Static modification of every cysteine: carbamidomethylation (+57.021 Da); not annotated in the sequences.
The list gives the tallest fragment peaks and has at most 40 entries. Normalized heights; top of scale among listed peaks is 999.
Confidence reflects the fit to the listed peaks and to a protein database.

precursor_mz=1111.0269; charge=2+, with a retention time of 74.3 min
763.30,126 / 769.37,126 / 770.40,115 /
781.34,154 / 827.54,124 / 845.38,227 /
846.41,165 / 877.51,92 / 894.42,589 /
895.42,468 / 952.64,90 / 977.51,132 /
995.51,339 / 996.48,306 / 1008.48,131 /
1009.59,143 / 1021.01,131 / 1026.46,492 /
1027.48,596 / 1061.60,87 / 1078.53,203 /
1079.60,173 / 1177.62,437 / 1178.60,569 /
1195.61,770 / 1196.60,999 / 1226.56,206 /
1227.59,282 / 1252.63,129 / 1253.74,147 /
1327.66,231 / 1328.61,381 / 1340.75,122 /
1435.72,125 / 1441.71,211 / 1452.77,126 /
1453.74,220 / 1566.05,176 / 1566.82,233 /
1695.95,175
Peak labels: 769.37 = y6, 1026.46 = y9, 1226.56 = y11, 1327.66 = y12, 781.34 = b7, 894.42 = b8, 995.51 = b9, 1195.61 = b11, 1252.63 = b12, 1452.77 = b14, 1008.48 = y9-H2O, 763.30 = b7-H2O, 877.51 = b8-NH3, 977.51 = b9-H2O, 1078.53 = b10-H2O, 1177.62 = b11-H2O, 1178.60 = b11-NH3, 1435.72 = b14-NH3, 1079.60 = b10-H2O isotope
Interpretation: HNVDDSLLTTVGSLLEDETY
Probability correct: 90%
Elemental formula: C95H149N23O38 | Error: -1.9 ppm | Matched intensity: 49% | Backbone bonds with an ion: 6 of 19 | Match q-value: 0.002 | Observed mass: 2220.039 Da | Specificity: one end was not made by the enzyme

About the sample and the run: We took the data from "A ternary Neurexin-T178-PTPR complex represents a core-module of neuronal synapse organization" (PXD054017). Species listed for the study: Mus musculus and Rattus norvegicus. Recorded for this sample: material: brain membrane fraction; treatment: affinity purification with anti-PTPRS; method: Orbitrap Elite, CID top10. Protease: trypsin. Peptide fragmentation: CID. Fragment masses are of low resolution, good to about 0.5 m/z.